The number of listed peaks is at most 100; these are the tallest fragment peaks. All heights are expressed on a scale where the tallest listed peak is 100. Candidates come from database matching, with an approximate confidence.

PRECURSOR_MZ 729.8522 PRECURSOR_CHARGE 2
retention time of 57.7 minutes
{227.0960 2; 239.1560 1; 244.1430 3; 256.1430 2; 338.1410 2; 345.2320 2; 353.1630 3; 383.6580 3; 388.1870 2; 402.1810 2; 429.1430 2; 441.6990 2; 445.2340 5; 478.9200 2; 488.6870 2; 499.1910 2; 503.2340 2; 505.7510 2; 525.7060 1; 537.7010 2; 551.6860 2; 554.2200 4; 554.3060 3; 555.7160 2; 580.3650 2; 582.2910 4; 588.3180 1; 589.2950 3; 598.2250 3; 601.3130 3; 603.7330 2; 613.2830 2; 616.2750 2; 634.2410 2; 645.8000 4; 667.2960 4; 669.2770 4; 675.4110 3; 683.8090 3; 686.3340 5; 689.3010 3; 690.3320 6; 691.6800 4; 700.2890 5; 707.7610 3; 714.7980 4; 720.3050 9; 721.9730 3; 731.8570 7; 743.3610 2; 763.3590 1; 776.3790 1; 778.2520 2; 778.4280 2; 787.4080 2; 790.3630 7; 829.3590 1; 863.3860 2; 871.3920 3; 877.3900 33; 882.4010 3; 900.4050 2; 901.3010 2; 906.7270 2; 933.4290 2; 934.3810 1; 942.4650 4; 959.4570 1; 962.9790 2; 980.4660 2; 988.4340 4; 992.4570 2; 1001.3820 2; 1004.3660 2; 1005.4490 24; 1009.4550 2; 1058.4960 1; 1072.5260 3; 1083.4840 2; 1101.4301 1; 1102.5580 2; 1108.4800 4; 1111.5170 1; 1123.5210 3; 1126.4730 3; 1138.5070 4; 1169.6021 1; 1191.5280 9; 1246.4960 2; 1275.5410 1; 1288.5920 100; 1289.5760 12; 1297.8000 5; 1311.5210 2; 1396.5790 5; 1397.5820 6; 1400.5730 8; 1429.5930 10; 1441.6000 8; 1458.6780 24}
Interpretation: GLPWQSSDQDVAR, 99%
PTMs: none
Formula: C62H95N19O22
Calculated mass: 1457.6899 Da
Error: -0.0 ppm
Cleavages seen: 6 of 12
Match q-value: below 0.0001
Order taken from the database: G1-L2, S7-D8, Q9-R13
Interpreted peaks: y9++ (503.2340), a5 (554.3060), b5 (582.2910), y5 (588.3180), y7 (790.3630), b8 (871.3920), y8 (877.3900), y9-NH3 (988.4340), y9 (1005.4490), y10 (1191.5280), y11 (1288.5920)

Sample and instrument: Species sampled: Homo sapiens. Experimental condition: material: esophageal biopsy. The protease here was trypsin. The measurements were made on timsTOF Pro 2.